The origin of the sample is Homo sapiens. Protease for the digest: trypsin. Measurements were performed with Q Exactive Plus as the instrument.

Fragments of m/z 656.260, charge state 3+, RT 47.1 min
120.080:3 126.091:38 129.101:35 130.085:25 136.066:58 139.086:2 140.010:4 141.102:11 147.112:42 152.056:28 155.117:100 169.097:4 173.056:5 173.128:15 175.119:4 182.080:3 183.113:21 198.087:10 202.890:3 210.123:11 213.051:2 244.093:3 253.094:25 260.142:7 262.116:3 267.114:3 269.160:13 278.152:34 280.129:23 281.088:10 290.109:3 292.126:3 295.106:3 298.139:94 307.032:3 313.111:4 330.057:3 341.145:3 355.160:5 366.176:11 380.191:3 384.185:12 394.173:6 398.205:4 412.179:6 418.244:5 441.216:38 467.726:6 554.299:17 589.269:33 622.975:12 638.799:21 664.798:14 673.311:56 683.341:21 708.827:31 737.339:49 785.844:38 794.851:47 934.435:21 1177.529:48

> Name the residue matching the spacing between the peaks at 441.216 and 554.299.
It works out to 113.083, which fits leucine or isoleucine (L/I) (residue mass 113.084).

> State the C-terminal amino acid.
Lysine, i.e. K.

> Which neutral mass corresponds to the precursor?
1965.758 Da; that is (m/z − 1.00728) times 3.

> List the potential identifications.
S(ph)LDGAS(ph)VNENHEIYMK (almost certain)

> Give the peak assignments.
y1-H2O+ (129.101) | y1-NH3+ (130.085) | a1+ (140.010) | y1+ (147.112) | internal-DG (173.056) | b2-H3PO4+ (183.113) | internal-NE (244.093) | a2+ (253.094) | y2-H2O+ (260.142) | y2+ (278.152) | b2+ (281.088) | b3-H3PO4+ (298.139) | b4-H3PO4+ (355.160) | internal-HEI (380.191) | y3+ (441.216) | y7++ (467.726) | y4+ (554.299) | y9++ (589.269) | y10++ (638.799) | y11-H3PO4++ (673.311) | y5+ (683.341) | y12-H3PO4++ (708.827) | y13-H3PO4++ (737.339) | y14-H3PO4++ (794.851) | y7+ (934.435) | y9+ (1177.529)

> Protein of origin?
Isoform 2 of Band 4.1-like protein 3 (EPB41L3, Q9Y2J2-2), residues 443 to 458 (not unique: other genes encoding it, 1).

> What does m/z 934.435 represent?
m/z 934.435 is due to y7+, that is, the last 7 residues (NHEIYMK), charge 1+.